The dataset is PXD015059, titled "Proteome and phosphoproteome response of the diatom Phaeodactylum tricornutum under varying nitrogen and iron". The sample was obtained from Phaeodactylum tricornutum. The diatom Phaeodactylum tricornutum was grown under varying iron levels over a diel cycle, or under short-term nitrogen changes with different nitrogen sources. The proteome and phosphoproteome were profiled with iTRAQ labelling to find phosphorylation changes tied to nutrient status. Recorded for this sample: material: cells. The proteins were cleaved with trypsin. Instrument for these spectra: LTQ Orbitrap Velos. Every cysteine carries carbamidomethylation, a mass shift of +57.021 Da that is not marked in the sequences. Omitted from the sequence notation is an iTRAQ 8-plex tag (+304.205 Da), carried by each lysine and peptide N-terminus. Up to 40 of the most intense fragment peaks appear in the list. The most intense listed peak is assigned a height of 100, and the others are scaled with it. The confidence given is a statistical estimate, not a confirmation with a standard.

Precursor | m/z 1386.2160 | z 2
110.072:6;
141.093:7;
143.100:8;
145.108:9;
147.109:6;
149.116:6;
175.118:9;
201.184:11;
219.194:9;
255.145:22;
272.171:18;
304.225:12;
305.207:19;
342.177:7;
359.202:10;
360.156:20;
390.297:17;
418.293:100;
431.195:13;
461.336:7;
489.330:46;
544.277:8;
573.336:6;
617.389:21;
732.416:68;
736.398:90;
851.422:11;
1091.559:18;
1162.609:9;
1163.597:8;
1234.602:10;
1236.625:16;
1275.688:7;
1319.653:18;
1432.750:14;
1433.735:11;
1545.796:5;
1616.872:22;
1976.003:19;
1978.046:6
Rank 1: LAQDPFDAIIM[Oxidation]ANTVDYLTSPR
Posterior probability: 99%
Modifications: oxidation on M11
Elemental formula: C116[13C]7H195N30[15N]O39S
Precursor mass error: +0.7 ppm
Explained intensity: 75%
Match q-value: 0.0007
From protein: Methionine-dependent methyltransferase (PHATRDRAFT_51541, B7FSW9)
Order taken from the database: P5-D7, I10-M11, A12-V15, L18-T19
Assignments: b1 (418.293), y6 (736.398), b4 (732.416), b2 (489.330), y2-NH3 (255.145), b3 (617.389), int(DPF) (360.156), y18-CH4SO (1976.003), y2 (272.171), b7 (1091.559), y12-CH4SO (1319.653), a1 (390.297), y11 (1236.625), y7 (851.422), y3 (359.202), b8 (1162.609), y1 (175.118), int(PFDAI) (544.277), y3-NH3 (342.177), a2 (461.336), b9 (1275.688), y5 (573.336)